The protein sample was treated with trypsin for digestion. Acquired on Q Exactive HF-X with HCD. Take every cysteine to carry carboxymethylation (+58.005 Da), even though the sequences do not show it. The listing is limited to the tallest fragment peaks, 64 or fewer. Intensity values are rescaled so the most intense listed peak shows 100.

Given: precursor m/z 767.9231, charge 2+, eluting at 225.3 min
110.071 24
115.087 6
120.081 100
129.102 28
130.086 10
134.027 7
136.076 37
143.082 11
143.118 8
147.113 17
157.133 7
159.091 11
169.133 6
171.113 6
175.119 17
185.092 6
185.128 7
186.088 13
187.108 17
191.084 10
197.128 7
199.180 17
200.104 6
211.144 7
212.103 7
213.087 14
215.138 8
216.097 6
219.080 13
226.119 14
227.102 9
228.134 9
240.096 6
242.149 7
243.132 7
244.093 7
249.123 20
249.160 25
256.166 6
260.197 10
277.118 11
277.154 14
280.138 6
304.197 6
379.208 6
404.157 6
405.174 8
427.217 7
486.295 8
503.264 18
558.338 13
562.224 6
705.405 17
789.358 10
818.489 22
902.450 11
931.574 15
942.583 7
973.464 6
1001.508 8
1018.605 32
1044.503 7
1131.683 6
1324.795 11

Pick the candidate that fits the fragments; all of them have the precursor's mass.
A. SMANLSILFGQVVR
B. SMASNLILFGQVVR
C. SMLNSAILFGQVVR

A fits best.

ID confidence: high
Fragment ions:
imm F 120.081
y1 175.119
a2 191.084
b2 219.080
b4 404.157
y5 558.338
y6 705.405
y7 818.489
y8 931.574
y9 1018.605
y10 1131.683